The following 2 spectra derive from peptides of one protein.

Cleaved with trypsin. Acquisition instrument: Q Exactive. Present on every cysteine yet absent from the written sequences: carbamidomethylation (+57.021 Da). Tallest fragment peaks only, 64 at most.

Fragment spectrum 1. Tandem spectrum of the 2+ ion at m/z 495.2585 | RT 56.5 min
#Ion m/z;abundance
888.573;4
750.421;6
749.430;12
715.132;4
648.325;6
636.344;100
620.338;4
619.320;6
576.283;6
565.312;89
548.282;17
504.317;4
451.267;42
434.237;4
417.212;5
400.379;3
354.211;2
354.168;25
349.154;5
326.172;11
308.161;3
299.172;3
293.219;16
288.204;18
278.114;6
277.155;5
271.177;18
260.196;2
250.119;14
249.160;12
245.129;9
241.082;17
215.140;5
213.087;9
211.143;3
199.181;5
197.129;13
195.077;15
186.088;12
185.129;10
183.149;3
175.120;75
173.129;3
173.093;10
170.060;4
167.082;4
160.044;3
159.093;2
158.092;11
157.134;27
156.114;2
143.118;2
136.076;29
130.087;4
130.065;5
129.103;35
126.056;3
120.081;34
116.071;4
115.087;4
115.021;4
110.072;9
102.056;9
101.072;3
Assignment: (-17.03)-QELANYIR
Match probability: 99%
Fragment matches: imm. Q = 101.072, imm. E = 102.056, imm. Y = 136.076, internal LA-28 = 157.134, y1-17 = 158.092, y1 = 175.120, internal LA = 185.129, internal AN = 186.088, a2 = 213.087, b2 = 241.082, internal YI-28 = 249.160, internal NY-28 = 250.119, y2-17 = 271.177, internal YI = 277.155, internal NY = 278.114, y2 = 288.204, internal LAN = 299.172, a3 = 326.172, internal ANY = 349.154, b3 = 354.168, y3-17 = 434.237, y3 = 451.267, y4-17 = 548.282, y4 = 565.312, y5-17 = 619.320, y5 = 636.344, y6 = 749.430

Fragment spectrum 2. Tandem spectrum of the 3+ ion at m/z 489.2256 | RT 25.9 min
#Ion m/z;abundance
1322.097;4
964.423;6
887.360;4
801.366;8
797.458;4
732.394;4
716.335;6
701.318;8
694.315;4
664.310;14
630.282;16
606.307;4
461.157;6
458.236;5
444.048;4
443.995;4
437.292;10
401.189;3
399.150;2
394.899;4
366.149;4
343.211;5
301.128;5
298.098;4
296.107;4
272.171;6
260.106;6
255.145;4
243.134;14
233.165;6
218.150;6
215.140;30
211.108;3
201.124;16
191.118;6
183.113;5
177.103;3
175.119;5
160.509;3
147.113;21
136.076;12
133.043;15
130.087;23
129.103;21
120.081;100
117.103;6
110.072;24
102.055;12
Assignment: LEVCYHCTNAAK
Match probability: 99%
Fragment matches: imm. E = 102.055, imm. H = 110.072, y1-18 = 129.103, y1-17 = 130.087, imm. C(cam) = 133.043, imm. Y = 136.076, y1 = 147.113, y2-17 = 201.124, a2 = 215.140, y2 = 218.150, b2 = 243.134, y7^2+ = 401.189, internal CYH = 461.157, y6 = 664.310, y7 = 801.366, y8 = 964.423

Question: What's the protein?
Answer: Extracellular solute-binding protein (HMPREF9195_01129, A0AA87NQK7, Treponema medium).

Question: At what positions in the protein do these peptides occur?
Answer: LEVCYHCTNAAK (168-179), QELANYIR (507-514).

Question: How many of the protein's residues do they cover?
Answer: 20 of 561 residues; coverage 4%.